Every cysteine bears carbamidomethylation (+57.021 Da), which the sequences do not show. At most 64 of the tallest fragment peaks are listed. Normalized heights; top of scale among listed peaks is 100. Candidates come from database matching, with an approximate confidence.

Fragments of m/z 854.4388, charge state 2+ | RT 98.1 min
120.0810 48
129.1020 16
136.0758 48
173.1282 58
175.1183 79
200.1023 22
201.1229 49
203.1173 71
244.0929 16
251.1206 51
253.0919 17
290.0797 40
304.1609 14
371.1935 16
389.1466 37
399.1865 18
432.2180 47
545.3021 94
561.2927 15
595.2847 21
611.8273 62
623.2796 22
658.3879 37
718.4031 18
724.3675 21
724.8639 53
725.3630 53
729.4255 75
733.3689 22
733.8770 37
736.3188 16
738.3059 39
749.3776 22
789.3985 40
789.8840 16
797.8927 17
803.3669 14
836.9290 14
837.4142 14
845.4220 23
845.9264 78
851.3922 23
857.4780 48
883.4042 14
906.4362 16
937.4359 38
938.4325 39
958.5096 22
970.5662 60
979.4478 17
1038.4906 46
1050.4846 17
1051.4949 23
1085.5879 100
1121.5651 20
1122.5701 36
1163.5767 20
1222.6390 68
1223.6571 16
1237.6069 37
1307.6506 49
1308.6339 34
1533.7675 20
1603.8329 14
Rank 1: LEQDHDLQAILQER [0.99]
Modified residues: none
Formula: C72H118N22O26
Calculated monoisotopic mass: 1706.8588 Da
Mass error: +2.5 ppm
Matched intensity: 55%
Backbone bonds with an ion: 13 of 13
Protein match: ATP-dependent RNA helicase A (DHX9, Q08211)
Neutral mass: 1706.863 Da
Residues whose order the peaks leave open: none
Fragment annotation: 175.1183 y1, 200.1023 int QA, 244.0929 int QD, 253.0919 int DH, 304.1609 y2, 371.1935 b3, 432.2180 y3, 545.3021 y4, 595.2847 a5, 611.8273 y10++, 623.2796 b5, 658.3879 y5, 724.3675 y12-H2O++, 724.8639 y12-NH3++, 725.3630 y12-NH3++ isotope, 729.4255 y6, 733.3689 y12++, 733.8770 y12++ isotope, 738.3059 b6, 797.8927 y13++, 845.4220 p-H2O++, 845.9264 p-NH3++, 851.3922 b7, 857.4780 y7, 970.5662 y8, 979.4478 b8, 1050.4846 b9, 1085.5879 y9, 1163.5767 b10, 1222.6390 y10, 1533.7675 b13

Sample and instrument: Sampled organism(s): Homo sapiens. Sample details: strain: K562; treatment: none (nuclear proteome); extract: nuclear extract, FASP digest; method: label-free, SAX fractionation; fraction: SAX pH 5. Note that fragmentation was by HCD.